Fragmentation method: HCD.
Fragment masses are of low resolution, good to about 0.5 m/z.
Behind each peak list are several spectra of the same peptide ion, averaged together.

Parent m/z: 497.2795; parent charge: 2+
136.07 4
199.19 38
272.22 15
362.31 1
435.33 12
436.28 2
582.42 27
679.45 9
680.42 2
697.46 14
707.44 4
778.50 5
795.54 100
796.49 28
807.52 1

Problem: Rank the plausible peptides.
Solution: VVVNFYPR (prob. 99%)

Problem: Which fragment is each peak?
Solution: 136.07 [immonium Y], 199.19 [b2], 272.22 [y2], 435.33 [y3], 436.28 [y3 M+1], 582.42 [y4], 679.45 [y5-NH3], 680.42 [y5-NH3 M+1], 778.50 [y6-NH3], 795.54 [y6], 796.49 [y6 M+1]

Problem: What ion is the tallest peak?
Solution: The signal at m/z 795.54 corresponds to y6, namely the last 6 residues (VNFYPR), charge 1+.

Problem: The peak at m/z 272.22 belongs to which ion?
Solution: The ion y2 accounts for m/z 272.22: the last 2 residues (PR), charge 1+.